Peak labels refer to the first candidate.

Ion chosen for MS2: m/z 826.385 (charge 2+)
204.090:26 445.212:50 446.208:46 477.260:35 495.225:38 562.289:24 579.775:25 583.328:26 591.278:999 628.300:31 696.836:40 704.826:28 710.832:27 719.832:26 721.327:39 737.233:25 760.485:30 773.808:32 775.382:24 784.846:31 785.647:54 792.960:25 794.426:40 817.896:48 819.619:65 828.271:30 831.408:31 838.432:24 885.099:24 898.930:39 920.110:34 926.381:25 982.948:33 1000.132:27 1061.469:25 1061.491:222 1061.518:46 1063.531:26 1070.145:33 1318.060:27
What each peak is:
m/z 579.78: b11 2+
m/z 591.28: y5
m/z 628.30: b12 2+
m/z 831.41: b8
m/z 1061.49: b10
Peptide: VGVNKMDSTEPPYSQ (prob. 90%)
Mods: none
Calculated mass: 1650.7559 Da
Explained intensity: 53%
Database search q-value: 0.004
From protein: Elongation factor 1-alpha 1 (Eef1a1, P10126)
Protein's organism: Mus musculus
Precursor neutral mass: 1650.755 Da

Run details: Sample source (organism): Mus musculus. Conditions of this sample: material: plasma; extract: endogenous peptide extract. Sample preparation did not include digestion with a protease. The mass spectrometer was timsTOF HT.